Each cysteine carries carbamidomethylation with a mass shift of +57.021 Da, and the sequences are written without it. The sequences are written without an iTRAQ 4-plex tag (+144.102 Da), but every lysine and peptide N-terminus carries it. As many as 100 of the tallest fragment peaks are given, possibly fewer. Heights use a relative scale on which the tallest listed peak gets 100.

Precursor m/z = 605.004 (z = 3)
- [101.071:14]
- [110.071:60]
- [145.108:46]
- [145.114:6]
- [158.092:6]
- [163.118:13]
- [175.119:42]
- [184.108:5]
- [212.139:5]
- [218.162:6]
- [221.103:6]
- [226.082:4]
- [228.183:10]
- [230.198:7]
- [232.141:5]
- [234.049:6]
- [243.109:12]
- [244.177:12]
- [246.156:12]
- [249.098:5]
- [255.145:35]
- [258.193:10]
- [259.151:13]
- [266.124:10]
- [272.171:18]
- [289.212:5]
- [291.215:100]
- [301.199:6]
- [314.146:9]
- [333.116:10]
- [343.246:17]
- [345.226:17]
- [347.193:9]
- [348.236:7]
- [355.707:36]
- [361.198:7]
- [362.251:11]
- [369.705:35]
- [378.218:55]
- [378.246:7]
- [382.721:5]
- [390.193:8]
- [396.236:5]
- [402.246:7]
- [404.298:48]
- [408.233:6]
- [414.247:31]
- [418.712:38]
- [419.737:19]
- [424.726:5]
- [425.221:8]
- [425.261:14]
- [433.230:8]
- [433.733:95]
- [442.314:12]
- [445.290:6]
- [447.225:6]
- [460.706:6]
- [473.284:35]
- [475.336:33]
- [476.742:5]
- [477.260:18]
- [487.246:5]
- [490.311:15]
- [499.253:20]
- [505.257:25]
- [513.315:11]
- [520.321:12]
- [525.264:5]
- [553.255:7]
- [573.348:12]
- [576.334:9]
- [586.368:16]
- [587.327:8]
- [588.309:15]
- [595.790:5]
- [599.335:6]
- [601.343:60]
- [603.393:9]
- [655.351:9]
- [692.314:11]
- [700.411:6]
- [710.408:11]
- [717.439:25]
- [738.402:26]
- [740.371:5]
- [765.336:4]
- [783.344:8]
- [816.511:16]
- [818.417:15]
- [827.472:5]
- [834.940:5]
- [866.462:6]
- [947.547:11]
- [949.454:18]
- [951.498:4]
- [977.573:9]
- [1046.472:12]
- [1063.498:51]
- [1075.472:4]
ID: TVQQHQMVNQALK, very strong, 99%
Elemental formula: C72[13C]6H133N23[15N]2O22S
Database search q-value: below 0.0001
Organism: Mus musculus
Neutral mass: 1811.990 Da
Ion assignments:
* 291.215 = y1
* 433.733 = b6^2
* 601.343 = b4
* 110.071 = Imm-H
* 404.298 = y2
* 145.108 = whole tag
* 369.705 = b5^2
* 473.284 = b3
* 475.336 = y3
* 738.402 = b5
* 717.439 = y5
* 499.253 = b7^2
* 345.226 = b2
* 586.368 = y4-NH3
* 816.511 = y6
* 101.071 = Imm-Q
* 246.156 = b1
* 573.348 = a4
* 243.109 = int. NQ
* 947.547 = y7
* 710.408 = a5
* 266.124 = int. QH
* 314.146 = int. NQA
* 603.393 = y4
* 425.221 = b6-NH3^2
* 445.290 = a3
* 218.162 = a1
* 700.411 = y5-NH3
* 599.335 = parent-NH3^3
* 866.462 = b6
* 424.726 = b6-H2O^2

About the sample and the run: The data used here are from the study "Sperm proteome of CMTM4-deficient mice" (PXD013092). The sample is from Mus musculus. Recorded for this sample: material: sperm; itraq mix: Cmtm4 knockout and wild type. Protease used: trypsin. Instrument used: Q Exactive.